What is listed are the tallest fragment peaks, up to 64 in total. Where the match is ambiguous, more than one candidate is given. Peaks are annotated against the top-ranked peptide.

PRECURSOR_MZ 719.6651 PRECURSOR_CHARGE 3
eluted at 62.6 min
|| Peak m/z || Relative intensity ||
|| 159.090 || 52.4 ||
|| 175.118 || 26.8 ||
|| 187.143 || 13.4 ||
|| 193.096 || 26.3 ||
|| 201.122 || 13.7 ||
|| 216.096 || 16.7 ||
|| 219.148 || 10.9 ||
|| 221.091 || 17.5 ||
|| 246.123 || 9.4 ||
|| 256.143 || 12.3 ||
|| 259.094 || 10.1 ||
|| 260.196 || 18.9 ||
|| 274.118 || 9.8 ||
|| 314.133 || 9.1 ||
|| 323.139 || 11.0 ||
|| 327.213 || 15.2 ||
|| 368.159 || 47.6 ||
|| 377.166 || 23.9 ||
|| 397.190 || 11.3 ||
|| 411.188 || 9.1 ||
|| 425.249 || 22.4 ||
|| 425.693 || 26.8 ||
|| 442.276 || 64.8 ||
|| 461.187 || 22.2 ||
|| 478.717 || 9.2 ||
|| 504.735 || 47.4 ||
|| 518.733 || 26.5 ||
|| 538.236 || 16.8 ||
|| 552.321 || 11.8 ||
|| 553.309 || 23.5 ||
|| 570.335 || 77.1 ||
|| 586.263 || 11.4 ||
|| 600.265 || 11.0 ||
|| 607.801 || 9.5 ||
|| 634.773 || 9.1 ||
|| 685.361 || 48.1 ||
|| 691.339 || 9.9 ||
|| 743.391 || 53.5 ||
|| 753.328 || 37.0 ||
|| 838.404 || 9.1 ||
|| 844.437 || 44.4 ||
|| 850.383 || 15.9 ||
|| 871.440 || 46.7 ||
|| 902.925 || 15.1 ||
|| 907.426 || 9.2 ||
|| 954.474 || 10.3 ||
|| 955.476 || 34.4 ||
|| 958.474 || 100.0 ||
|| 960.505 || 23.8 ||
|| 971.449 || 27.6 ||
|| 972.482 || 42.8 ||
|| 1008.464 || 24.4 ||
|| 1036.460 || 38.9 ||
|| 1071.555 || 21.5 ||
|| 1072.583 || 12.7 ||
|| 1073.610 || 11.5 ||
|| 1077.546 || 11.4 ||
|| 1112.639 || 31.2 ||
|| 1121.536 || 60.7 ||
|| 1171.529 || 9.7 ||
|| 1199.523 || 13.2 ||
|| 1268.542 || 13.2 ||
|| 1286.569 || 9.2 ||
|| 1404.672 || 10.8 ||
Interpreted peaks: 175.118 = y1 +R, 442.276 = y4 +PGL, 570.335 = y5 +Q, 685.361 = y6 +D, 871.440 = y7 +W, 958.474 = y8 +S, 1121.536 = y9 +Y, 1404.672 = y11 +PW, 838.404 = y13²⁺ +RD, 902.925 = y14²⁺ +E, 971.449 = y15²⁺ +H, 216.096 = b2 +SQ, 753.328 = b6, 377.166 = b6²⁺, 850.383 = b7 +P, 425.693 = b7²⁺, 1036.460 = b8 +W, 518.733 = b8²⁺, 1199.523 = b9 +Y, 600.265 = b9²⁺, 1286.569 = b10 +S, 327.213 = y3-H2O, 425.249 = y4-NH3, 553.309 = y5-NH3, 368.159 = b6-H2O²⁺, 1268.542 = b10-H2O, 634.773 = b10-H2O²⁺, 1008.464 = a8, 1171.529 = a9, 246.123 = int. SW-CO, 274.118 = int. SW, 538.236 = int. HERD, 159.090 = Imm-W
Peptide matches: {"SQHERDPWYSWDQPGLR": "very strong, 99%"}
PTMs: none
Elemental formula: C96H133N29O29
Share of listed intensity explained: 62%
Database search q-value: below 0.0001
Residues the ladder does not order: S1-Q2, R5-D6, P14-L16

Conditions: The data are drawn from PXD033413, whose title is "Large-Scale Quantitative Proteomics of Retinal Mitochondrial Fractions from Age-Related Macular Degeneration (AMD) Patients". The biological material was derived from Homo sapiens. The sample: material: retinal pigment epithelium, organelle-enriched fraction; clinical group: early AMD (Minnesota Grading System stage 2). The proteins were cleaved with trypsin. Acquisition instrument: Orbitrap Fusion Lumos.